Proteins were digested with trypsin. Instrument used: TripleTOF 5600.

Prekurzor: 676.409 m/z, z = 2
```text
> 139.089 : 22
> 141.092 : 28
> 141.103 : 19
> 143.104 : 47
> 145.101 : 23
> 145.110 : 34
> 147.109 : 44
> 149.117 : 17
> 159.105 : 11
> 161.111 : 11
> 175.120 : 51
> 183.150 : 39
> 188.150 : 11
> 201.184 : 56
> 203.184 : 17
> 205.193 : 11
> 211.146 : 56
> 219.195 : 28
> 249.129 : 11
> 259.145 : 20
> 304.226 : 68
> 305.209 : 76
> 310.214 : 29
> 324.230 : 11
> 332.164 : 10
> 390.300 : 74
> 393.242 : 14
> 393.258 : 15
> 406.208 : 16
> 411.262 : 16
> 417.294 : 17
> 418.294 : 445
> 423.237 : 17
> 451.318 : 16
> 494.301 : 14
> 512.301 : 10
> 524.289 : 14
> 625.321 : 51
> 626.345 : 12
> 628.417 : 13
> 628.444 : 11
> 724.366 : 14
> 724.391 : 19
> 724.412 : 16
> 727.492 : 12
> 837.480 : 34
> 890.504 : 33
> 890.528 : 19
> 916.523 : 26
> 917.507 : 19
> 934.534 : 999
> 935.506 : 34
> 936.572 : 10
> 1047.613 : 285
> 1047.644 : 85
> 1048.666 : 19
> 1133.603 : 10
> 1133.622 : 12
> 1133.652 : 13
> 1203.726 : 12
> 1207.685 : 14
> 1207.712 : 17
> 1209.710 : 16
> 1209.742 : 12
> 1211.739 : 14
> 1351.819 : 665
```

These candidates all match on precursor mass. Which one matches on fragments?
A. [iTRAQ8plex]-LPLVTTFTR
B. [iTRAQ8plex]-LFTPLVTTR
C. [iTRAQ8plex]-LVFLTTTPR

Candidate A: [iTRAQ8plex]-LPLVTTFTR. Count the b and y ions that match: 10 for A, 3 for B and 3 for C.

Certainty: 0.99
Marked peaks: 175.120: y1; 423.237: y3; 524.289: y4; 625.321: y5; 724.391: y6; 837.480: y7; 934.534: y8; 418.294: b1; 628.444: b3; 727.492: b4; 259.145: y2-NH3; 406.208: y3-NH3; 916.523: y8-H2O; 917.507: y8-NH3; 390.300: a1; 1351.819: precursor; 310.214: internal PLV; 411.262: internal PLVT; 305.209: whole tag